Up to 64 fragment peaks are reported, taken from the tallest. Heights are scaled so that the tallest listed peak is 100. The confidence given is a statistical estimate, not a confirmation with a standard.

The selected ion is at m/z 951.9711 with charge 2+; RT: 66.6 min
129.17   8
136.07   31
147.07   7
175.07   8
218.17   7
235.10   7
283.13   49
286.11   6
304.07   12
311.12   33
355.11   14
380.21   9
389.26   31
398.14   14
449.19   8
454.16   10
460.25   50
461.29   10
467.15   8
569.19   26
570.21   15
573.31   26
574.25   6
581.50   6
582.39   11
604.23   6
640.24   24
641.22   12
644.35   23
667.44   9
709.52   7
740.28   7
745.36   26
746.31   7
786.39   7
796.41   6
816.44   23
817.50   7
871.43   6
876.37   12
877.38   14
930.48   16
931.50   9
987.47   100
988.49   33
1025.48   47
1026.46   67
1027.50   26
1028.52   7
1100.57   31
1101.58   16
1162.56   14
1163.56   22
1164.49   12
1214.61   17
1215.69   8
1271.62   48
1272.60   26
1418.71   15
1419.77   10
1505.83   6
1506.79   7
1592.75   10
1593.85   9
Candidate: YFSSFGNLGNATAIAGNAK
Confidence in the match: confident
Modifications: none | Chemical formula: C85H127N23O27 | Cleavages seen: 16 of 18 | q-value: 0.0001 | Protein: Hemoglobin subunit beta-2-like (LOC108703093, A0A1L8EQ32) | Residues: 42-60 | Measured neutral mass: 1901.928 Da | Order not fixed by the main ion series: Y1-F2, G16-N17
What each peak is:
y11: 987.47
y5: 460.25
a2: 283.13
y14: 1271.62
b2: 311.12
y11 13C: 988.49
y4: 389.26
y12: 1100.57
y8: 745.36
y6: 573.31
y14 13C: 1272.60
y9: 816.44
y7: 644.35
y13: 1214.61
y12 13C: 1101.58
y10: 930.48
y15: 1418.71
b3: 398.14
y17: 1592.75
y5 13C: 461.29
y15 13C: 1419.77
b3-18: 380.21
y17 13C: 1593.85
y10 13C: 931.50
b4-18: 467.15
y1-18: 129.17
y13 13C: 1215.69
b7-17: 786.39
y2: 218.17
y8 13C: 746.31
y16 13C: 1506.79
y1: 147.07
y9 13C: 817.50
a5: 604.23
y16: 1505.83
y6 13C: 574.25

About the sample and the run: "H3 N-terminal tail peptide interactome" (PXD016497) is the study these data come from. Source organism: Xenopus laevis. Sample details: material: egg extract; extract: biotinylated H3.3 N-terminal tail peptide pull-down, streptavidin beads. The peptides result from digestion with trypsin. How were the spectra acquired? On Orbitrap Fusion, using HCD. Fragment tolerance: 0.5 m/z.